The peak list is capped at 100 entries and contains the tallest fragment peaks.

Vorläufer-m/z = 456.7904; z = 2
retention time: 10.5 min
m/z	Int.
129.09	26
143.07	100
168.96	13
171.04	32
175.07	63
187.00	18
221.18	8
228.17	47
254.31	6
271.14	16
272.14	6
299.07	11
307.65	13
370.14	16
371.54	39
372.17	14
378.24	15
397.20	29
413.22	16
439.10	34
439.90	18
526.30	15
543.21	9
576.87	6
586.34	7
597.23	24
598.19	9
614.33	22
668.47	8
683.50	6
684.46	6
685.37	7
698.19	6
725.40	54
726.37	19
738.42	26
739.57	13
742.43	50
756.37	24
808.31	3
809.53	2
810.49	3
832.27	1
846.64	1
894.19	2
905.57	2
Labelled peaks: 143.07 = a2, 175.07 = y1, 725.40 = y7-NH3, 742.43 = y7, 228.17 = b3, 371.54 = y7^2, 171.04 = b2, 738.42 = b8, 614.33 = y5, 726.37 = y7-NH3 13C, 413.22 = y3-NH3, 271.14 = a4, 370.14 = b5, 526.30 = y4-NH3, 307.65 = y5^2, 739.57 = b8 13C, 299.07 = b4, 543.21 = y4, 668.47 = y6-NH3, 685.37 = y6
Best candidate: GIGAAIVRR (99%)
Modifications: none
Molecular formula: C39H73N15O10
Calculated mass: 911.5665 Da
Matched intensity: 67%
Backbone bonds with an ion: 5 of 8
Observed mass: 911.566 Da
Order not fixed by the main ion series: G1-I2, I6-R8

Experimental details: The digesting enzyme was trypsin. Run on Orbitrap Fusion, fragmented with HCD. Fragments were measured at unit resolution, so match them within 0.5 m/z.